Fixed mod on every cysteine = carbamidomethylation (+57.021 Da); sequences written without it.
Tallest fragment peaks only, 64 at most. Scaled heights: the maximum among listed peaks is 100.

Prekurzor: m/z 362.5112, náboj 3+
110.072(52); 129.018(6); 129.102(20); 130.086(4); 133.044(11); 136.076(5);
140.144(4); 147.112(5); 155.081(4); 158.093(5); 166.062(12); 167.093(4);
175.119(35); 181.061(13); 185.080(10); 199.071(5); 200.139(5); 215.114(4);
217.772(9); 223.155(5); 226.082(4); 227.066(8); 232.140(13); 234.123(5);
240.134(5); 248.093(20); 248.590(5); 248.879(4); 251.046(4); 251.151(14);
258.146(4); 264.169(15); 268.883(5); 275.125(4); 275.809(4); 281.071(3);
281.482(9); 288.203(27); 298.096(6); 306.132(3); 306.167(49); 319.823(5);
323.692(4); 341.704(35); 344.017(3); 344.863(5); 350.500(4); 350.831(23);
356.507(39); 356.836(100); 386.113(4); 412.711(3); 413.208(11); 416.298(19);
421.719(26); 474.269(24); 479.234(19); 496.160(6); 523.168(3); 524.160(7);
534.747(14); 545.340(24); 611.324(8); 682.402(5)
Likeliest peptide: QDCHEKIR
Est. probability: 0.99
Formula: C43H72N16O15S | Calculated mass: 1084.5084 Da | Error: +3.1 ppm | Backbone bonds with an ion: 7 of 7 | Protein match: Adenylosuccinate lyase (ADSL, P30566) | Order not fixed by the main ion series: none
Labelled peaks:
- immonium H, 110.072
- immonium C(cam), 133.044
- y1-NH3+, 158.093
- y1+, 175.119
- y3-NH3++, 200.139
- b2-H2O+, 226.082
- b2-NH3+, 227.066
- EK-H2O internal, 240.134
- EK internal, 258.146
- y4-H2O++, 264.169
- y6+++, 281.482
- y2+, 288.203
- CH internal, 298.096
- y7+++, 319.823
- y5++, 341.704
- parent-H2O+++, 356.507
- parent-NH3+++, 356.836
- b3-H2O+, 386.113
- y6-H2O++, 412.711
- y6-NH3++, 413.208
- y3+, 416.298
- y6++, 421.719
- y7++, 479.234
- b4-H2O+, 523.168
- b4-NH3+, 524.160
- y4+, 545.340
- y5+, 682.402

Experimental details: Organism(s): Homo sapiens. The digest was prepared with trypsin. These are HCD spectra acquired on Q Exactive.